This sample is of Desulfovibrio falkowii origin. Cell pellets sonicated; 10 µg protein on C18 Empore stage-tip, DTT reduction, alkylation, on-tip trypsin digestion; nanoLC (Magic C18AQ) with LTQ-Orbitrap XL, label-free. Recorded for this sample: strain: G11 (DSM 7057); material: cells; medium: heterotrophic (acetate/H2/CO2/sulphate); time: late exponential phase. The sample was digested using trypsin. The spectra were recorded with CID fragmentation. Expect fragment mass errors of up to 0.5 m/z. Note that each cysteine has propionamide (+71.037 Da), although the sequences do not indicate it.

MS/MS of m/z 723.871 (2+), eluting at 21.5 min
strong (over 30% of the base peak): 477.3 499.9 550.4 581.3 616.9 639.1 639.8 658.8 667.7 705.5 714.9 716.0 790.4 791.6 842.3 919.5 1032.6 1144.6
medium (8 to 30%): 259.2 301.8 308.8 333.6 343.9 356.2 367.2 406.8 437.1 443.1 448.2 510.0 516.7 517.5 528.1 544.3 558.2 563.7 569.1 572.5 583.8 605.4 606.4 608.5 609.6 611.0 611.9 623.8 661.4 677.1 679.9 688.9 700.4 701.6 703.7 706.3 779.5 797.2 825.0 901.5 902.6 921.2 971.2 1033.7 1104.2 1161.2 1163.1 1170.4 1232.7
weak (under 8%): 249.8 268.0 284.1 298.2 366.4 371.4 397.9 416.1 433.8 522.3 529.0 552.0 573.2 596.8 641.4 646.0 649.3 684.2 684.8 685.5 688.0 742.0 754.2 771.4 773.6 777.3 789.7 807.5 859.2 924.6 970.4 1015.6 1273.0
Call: LTAEIENAKCQR, near certain, 99%
Modified residues: only the fixed ones | Theoretical neutral mass: 1445.7297 Da | Explained intensity: 38% | Bonds covered: 10 of 11 | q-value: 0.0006 | Observed mass: 1445.727 Da | Residues the ladder does not order: Q11-R12
Fragment annotation:
477.3 → y3
581.3 → y9++
605.4 → y4
606.4 → y4 M+1
616.9 → y10++
667.7 → y11++
714.9 → precursor-H2O++
771.4 → b7
790.4 → y6
919.5 → y7
1015.6 → y8-NH3
1032.6 → y8
1033.7 → y8 M+1
1144.6 → b10
1232.7 → y10